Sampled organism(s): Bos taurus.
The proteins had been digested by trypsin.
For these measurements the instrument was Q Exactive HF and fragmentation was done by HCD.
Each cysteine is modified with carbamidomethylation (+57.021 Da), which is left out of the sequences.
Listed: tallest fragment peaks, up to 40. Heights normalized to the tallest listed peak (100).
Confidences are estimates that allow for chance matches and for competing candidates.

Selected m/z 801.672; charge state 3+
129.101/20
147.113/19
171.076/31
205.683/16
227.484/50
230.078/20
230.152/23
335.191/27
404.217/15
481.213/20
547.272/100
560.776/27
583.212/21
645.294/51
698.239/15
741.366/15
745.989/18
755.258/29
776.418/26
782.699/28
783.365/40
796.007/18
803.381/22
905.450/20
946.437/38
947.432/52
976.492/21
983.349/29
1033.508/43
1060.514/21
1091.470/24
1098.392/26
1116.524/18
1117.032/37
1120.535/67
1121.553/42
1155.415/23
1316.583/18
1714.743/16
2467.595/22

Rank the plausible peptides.
DNSEHN(+0.98)GPMDGQSGAETKPDSTK, very high, 98%

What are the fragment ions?
547.272 y5, 1120.535 y11, 1033.508 y10, 755.258 b7, 983.349 b9, 335.191 y3, 560.776 y11^2, 776.418 y7, 1098.392 b10, 230.152 y2-18, 1155.415 b11, 583.212 b5, 976.492 y9, 129.101 y1-18, 230.078 b2, 905.450 y8, 147.113 y1, 796.007 prec-17^3, 698.239 b6

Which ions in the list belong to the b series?
b2, b5, b6, b7, b9, b10 and b11.

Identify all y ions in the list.
y1, y3, y5, y7, y8, y9, y10 and y11.